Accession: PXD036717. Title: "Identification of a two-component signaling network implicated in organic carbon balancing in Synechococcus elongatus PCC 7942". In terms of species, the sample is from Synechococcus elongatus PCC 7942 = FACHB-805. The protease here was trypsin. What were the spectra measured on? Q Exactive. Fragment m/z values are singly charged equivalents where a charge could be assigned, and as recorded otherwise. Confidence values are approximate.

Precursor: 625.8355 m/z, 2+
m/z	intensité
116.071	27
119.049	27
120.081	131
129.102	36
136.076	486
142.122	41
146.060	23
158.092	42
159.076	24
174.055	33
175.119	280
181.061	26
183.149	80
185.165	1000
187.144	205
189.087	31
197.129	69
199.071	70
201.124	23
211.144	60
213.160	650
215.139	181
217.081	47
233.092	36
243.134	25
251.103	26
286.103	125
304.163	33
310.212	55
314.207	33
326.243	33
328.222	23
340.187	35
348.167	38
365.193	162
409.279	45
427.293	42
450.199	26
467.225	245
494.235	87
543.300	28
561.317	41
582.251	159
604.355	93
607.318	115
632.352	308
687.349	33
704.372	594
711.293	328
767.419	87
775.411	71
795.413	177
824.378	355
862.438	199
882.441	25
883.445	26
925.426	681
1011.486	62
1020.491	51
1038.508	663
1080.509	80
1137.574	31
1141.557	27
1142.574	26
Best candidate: LVITLEDYER [confident]
Modified residues: none
Elemental formula: C56H91N13O19
Precursor error: +0.8 ppm
Bonds covered: 9 of 9
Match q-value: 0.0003
Organism: Synechococcus elongatus
Observed mass: 1249.656 Da
What each peak is: 175.119 is y1 +R | 304.163 is y2 +E | 467.225 is y3 +Y | 582.251 is y4 +D | 711.293 is y5 +E | 824.378 is y6 +L | 925.426 is y7 +T | 1038.508 is y8 +I | 1137.574 is y9 +V | 213.160 is b2 +LV | 326.243 is b3 +I | 427.293 is b4 +T | 158.092 is y1-NH3 | 450.199 is y3-NH3 | 1020.491 is y8-H2O | 409.279 is b4-H2O | 185.165 is a2 | 187.144 is internal-IT-CO | 197.129 is internal-IT-H2O | 215.139 is internal-IT | 243.134 is internal-LE | 310.212 is internal-ITL-H2O | 314.207 is internal-VIT | 328.222 is internal-ITL | 136.076 is imm. Y